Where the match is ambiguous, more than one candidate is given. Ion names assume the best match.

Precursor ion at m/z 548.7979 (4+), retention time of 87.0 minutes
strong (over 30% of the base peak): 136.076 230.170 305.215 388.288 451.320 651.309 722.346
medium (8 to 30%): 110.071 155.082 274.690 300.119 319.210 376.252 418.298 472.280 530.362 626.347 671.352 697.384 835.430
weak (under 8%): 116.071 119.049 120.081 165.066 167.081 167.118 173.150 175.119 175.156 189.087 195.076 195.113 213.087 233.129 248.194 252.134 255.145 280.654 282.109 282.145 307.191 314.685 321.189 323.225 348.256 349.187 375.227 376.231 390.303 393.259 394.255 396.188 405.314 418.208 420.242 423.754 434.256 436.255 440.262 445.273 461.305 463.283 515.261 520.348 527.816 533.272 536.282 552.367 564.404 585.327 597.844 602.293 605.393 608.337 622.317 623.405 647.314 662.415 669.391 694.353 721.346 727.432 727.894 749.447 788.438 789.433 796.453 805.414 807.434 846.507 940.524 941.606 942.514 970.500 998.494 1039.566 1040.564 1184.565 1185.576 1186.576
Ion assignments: 451.32 (y1), 136.08 (immonium Y), 305.22 (tag ion), 722.35 (b4), 651.31 (b3), 835.43 (b5), 274.69 (y2++), 472.28 (y6++), 376.25 (b1), 155.08 (PG internal), 530.36 (y2-H2O), 252.13 (PPG internal), 349.19 (PPGP internal), 597.84 (y9++), 998.49 (b6), 807.43 (a5), 846.51 (y5), 694.35 (a4), 533.27 (PPGPPS internal), 195.11 (PP internal), 396.19 (PPSN internal), 970.50 (a6), 348.26 (a1), 662.42 (y3), 536.28 (b2), 423.75 (y5++), 749.45 (y4), 282.15 (PPS internal), 167.12 (PP-CO internal), 375.23 (y4++)
Peptide call: (+304.21)-AC(+57.02)DALYPPGPPSNPK(+304.21)
Est. probability: 0.99
PTMs: a TMTpro tag on the N-terminus, carbamidomethylation on C2 and a TMTpro tag on K15; Molecular formula: C86[13C]14H156N20[15N]4O28S; Monoisotopic mass: 2191.1593 Da; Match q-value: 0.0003; From protein: Titin (TTN, Q8WZ42)

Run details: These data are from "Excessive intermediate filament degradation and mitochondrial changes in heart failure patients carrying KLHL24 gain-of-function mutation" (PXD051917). organism=Homo sapiens. The digesting enzyme was trypsin. Instrument used: Orbitrap Exploris 480. Fragmentation used: HCD.